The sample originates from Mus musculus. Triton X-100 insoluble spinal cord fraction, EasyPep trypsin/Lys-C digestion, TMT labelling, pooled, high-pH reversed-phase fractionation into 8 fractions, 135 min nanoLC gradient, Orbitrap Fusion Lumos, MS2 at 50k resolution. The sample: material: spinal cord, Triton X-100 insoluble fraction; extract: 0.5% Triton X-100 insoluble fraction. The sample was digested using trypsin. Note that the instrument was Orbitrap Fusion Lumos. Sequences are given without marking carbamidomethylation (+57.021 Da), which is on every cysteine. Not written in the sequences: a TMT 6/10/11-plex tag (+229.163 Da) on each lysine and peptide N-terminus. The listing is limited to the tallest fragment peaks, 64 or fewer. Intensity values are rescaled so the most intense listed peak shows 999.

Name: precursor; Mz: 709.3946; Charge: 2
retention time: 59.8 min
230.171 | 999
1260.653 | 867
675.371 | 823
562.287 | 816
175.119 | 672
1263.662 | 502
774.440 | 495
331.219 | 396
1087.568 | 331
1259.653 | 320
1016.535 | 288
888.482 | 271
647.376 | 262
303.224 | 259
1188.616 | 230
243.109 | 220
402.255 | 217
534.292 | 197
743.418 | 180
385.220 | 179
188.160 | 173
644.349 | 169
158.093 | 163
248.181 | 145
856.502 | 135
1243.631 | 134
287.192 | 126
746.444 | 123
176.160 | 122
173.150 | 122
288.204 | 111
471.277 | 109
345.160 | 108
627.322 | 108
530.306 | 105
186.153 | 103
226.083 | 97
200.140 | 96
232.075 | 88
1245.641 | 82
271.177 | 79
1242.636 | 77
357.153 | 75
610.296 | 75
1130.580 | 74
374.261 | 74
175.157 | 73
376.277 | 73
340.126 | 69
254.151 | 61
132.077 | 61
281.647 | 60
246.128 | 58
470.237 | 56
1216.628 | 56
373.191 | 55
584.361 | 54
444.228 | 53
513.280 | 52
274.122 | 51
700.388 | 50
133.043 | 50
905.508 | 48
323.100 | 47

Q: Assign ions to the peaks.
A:
mz,ion
175.119,y1
288.204,y2
530.306,y4
644.349,y5
743.418,y6
856.502,y7
1087.568,y9
331.219,b1
402.255,b2
562.287,b3
675.371,b4
774.440,b5
888.482,b6
1016.535,b7
1130.580,b8
158.093,y1-17
271.177,y2-17
385.220,y3-17
513.280,y4-17
627.322,y5-17
303.224,a1
374.261,a2
534.292,a3
647.376,a4
746.444,a5
700.388,precursor-18^2
232.075,internal AC
243.109,internal NQ
246.128,internal CL-28
274.122,internal CL
345.160,internal ACL
357.153,internal NQN
373.191,internal CLV
444.228,internal ACLV
470.237,internal NQNL
133.043,imm(C(cam))
230.171,whole tag

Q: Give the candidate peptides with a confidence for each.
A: TACLVNQNLR
How sure: very high, 99%

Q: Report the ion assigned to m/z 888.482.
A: For m/z 888.482, the assignment is b6: the first 6 residues (TACLVN), charge 1+.

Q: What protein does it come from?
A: Thy-1 membrane glycoprotein (Thy1, P01831), residues 26 to 35.

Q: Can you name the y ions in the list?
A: y1, y2, y4, y5, y6, y7 and y9.

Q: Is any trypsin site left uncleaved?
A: Missed cleavages: none.